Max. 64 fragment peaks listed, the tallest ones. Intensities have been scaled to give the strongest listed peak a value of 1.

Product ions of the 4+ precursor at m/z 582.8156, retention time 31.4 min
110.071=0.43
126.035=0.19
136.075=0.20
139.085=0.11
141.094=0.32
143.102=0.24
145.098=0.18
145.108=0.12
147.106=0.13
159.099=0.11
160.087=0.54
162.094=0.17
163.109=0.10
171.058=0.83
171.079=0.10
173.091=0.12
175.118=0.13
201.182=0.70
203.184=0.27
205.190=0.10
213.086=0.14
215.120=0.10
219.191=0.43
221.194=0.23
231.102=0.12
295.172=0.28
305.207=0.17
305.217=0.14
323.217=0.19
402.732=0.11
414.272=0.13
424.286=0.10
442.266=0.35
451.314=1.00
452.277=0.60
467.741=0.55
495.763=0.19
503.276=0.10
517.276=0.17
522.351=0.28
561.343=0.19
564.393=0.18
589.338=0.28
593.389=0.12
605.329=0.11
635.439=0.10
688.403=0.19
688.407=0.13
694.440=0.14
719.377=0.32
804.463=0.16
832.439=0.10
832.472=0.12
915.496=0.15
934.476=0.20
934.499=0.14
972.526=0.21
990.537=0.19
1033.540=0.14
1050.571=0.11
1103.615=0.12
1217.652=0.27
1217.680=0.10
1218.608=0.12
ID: (itraq8)-FHVMDVQGSTEASAIK(itraq8) (0.99)
Modifications: an iTRAQ 8-plex tag on the N-terminus and an iTRAQ 8-plex tag on K16
Theoretical neutral mass: 2327.2405 Da
Source protein: Protein disulfide-isomerase A4 (Pdia4, P08003)
Position in protein: 364-379
Identified fragments:
* 110.07 = immonium H
* 295.17 = b2++
* 424.29 = a1
* 451.31 = y1
* 452.28 = b1
* 467.74 = b5++
* 517.28 = b6++
* 561.34 = a2
* 564.39 = y2
* 589.34 = b2
* 635.44 = y3
* 688.41 = b3
* 934.48 = b5
* 1033.54 = b6
* 1218.61 = b8

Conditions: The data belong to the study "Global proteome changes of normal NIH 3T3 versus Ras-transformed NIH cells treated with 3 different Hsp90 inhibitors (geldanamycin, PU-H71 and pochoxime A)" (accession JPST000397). Species of origin: Mus musculus. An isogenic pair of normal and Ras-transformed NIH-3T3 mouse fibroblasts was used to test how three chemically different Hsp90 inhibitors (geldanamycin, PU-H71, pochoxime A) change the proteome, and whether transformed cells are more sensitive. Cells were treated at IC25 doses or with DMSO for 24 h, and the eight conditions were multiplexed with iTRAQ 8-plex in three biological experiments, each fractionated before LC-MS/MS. The sample: material: cultured fibroblast cells; time: 24 h treatment; medium: DMEM with 10% fetal bovine serum; mixed in run: normal NIH-3T3 and Ras-transformed NIH-3T3 cells treated with vehicle (DMSO), geldanamycin, PU-H71 or pochoxime A. Proteins were subjected to digestion with trypsin. These spectra were measured on TripleTOF 5600.